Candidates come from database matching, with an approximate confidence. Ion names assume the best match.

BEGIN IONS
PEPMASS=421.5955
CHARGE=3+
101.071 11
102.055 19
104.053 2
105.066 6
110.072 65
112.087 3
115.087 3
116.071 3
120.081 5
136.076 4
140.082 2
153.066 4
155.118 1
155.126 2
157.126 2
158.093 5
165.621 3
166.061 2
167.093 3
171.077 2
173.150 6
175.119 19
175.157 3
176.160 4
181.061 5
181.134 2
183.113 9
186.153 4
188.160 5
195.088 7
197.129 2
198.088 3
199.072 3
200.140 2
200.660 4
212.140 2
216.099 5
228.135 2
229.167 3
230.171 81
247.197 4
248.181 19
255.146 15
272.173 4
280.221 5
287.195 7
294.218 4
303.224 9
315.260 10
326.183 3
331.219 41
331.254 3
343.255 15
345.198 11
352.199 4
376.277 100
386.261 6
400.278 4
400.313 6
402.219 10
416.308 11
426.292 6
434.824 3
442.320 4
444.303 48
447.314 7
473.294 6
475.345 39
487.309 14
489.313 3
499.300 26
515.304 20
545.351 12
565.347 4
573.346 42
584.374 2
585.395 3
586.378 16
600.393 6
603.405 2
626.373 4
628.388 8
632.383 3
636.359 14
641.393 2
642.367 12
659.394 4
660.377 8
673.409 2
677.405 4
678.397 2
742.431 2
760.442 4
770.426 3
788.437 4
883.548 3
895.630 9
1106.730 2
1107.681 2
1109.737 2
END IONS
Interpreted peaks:
ion	m/z
imm. Q	101.071
imm. E	102.055
whole tag	230.171
a1	303.224
b1	331.219
y1	376.277
a2	416.308
b2-18	426.292
b2	444.303
y2	475.345
a3	545.351
b3	573.346
y3-18	585.395
y3-17	586.378
y3	603.405
a4	632.383
b4-18	642.367
b4	660.377
y4-17	673.409
a5	760.442
b5-18	770.426
b5	788.437
Rank 1: (tmt)-TLESQVK(tmt) - 0.99
Modifications: a TMT 6/10/11-plex tag on the N-terminus and a TMT 6/10/11-plex tag on K7; Formula: C50[13C]8H101N11[15N]2O17; Calculated mass: 1261.7647 Da; Intensity explained: 49%; Bonds covered: 6 of 6; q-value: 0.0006; Order not shown by the fragments: none

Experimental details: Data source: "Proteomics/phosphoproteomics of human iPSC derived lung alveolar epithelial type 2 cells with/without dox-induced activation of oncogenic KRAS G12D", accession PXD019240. The material is from Homo sapiens. Recorded for this sample: strain: iPSC line with NKX2-1 GFP and SFTPC tdTomato reporters; material: iPSC-derived alveolar epithelial type 2 cells; genotype: doxycycline-inducible KRAS G12D in AAVS1; extract: whole proteome; tmt mix: doxycycline vs vehicle. Digestion enzyme: trypsin. Run on Q Exactive HF-X. Processing: isotope clusters collapsed and converted to charge 1; other peaks left as measured.